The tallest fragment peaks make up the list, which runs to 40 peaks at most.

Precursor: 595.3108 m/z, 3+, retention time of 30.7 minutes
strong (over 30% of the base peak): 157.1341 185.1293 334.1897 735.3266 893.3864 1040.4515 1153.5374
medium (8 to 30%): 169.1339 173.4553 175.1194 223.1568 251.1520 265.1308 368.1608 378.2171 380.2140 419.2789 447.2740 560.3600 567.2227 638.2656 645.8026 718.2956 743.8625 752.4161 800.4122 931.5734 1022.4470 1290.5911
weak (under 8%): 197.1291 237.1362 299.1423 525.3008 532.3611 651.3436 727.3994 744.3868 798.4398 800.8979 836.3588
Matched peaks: {"175.1194": "y1 +R", "567.2227": "y4 +NM(diox)D", "638.2656": "y5 +A", "368.1608": "y6++ +P", "836.3588": "y7 +T", "893.3864": "y8 +G", "1040.4515": "y9 +F", "1153.5374": "y10 +I", "1290.5911": "y11 +H", "645.8026": "y11++", "743.8625": "y13++ +PV", "800.4122": "y14++ +I", "185.1293": "b2 +AI", "718.2956": "y6-NH3", "1022.4470": "y9-H2O", "157.1341": "a2", "169.1339": "PV-CO internal", "197.1291": "PV internal", "223.1568": "HI-CO internal", "237.1362": "VH internal", "251.1520": "HI internal", "334.1897": "PVH internal", "447.2740": "IPVH internal"}
Peptide matches:
#1 AIIPVHIFGTPANM(diox)DR 85%
Chemical formula: C79H126N22O23S
Theoretical neutral mass: 1782.9087 Da
Precursor mass error: +1.1 ppm
Explained intensity: 77%
Precursor neutral mass: 1782.911 Da

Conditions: Organism of origin: Fusobacterium nucleatum subsp. nucleatum ATCC 23726. The sample was digested using trypsin. Instrument used: Orbitrap Fusion. Fragmentation used: HCD.